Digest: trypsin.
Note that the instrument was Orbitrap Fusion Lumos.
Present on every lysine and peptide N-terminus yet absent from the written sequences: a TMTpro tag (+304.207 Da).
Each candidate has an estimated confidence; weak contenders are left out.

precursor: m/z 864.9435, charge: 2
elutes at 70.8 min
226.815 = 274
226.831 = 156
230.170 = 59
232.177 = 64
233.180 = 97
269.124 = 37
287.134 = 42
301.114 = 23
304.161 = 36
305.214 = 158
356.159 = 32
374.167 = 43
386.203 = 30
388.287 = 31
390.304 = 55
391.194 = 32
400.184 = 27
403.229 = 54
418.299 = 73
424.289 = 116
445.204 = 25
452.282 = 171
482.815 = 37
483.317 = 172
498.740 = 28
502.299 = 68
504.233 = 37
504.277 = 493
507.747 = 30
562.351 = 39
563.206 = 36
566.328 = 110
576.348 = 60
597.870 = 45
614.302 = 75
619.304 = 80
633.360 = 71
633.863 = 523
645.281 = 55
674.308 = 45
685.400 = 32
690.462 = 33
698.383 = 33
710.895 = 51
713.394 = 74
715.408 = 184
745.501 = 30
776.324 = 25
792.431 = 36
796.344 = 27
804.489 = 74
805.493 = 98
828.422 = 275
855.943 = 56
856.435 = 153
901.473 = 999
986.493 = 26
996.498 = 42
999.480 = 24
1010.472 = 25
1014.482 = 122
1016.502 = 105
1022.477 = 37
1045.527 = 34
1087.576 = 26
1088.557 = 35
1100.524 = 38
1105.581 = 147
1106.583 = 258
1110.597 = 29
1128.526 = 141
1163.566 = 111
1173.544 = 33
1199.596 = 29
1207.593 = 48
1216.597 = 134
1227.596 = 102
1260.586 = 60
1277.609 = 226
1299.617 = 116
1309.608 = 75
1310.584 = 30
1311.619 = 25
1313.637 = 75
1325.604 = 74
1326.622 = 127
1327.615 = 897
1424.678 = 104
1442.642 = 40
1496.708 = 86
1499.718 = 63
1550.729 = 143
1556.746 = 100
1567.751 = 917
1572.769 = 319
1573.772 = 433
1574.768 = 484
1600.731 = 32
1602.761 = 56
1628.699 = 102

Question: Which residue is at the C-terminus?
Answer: Arginine, written R.

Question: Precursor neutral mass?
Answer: M = (m/z − 1.00728) × 2 = 1727.872 Da.

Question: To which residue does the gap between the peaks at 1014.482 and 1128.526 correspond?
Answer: The two peaks differ by 114.044; this matches asparagine (N), residue mass 114.043.

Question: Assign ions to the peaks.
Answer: 304.161 = y2, 403.229 = y3, 502.299 = y4, 715.408 = y6, 901.473 = y8, 1016.502 = y9, 1163.566 = y10, 1277.609 = y11, 452.282 = b1, 566.328 = b2, 713.394 = b3, 828.422 = b4, 1014.482 = b6, 1128.526 = b7, 1227.596 = b8, 287.134 = y2-17, 386.203 = y3-17, 698.383 = y6-17, 999.480 = y9-17, 1260.586 = y11-17, 424.289 = a1, 685.400 = a3, 986.493 = a6, 1199.596 = a8, 855.943 = precursor-18^2+, 856.435 = precursor-17^2+, 301.114 = internal-GEN, 400.184 = internal-GENV, 305.214 = intact tag

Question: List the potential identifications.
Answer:
* FNFN[Deamidated]GENVVVER - 0.99

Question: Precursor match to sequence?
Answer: Computed m/z 864.9474, giving -4.6 ppm error.

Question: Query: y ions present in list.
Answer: y2, y3, y4, y6, y8, y9, y10 and y11.